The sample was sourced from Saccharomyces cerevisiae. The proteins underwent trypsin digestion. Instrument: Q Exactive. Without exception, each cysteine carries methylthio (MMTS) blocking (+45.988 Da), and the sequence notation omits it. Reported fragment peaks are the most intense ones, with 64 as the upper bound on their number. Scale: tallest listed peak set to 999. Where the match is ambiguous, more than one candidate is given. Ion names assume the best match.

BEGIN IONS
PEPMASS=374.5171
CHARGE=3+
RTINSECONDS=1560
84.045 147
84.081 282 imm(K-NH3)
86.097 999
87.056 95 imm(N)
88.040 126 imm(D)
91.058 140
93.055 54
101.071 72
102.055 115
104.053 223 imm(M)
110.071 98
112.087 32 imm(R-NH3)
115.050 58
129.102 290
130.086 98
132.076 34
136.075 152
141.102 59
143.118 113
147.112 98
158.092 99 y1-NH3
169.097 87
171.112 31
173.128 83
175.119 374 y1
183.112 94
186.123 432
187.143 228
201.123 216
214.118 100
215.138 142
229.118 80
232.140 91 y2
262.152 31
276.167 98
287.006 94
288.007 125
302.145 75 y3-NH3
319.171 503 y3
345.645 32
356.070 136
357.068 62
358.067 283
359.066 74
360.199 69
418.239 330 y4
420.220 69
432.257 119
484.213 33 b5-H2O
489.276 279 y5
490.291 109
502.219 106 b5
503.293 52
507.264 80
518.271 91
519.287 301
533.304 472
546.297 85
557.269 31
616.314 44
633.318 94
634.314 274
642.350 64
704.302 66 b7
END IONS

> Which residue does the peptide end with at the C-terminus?
Arginine, written R.

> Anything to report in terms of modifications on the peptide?
Nope.

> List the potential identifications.
KSNDGMAVSGR (99%)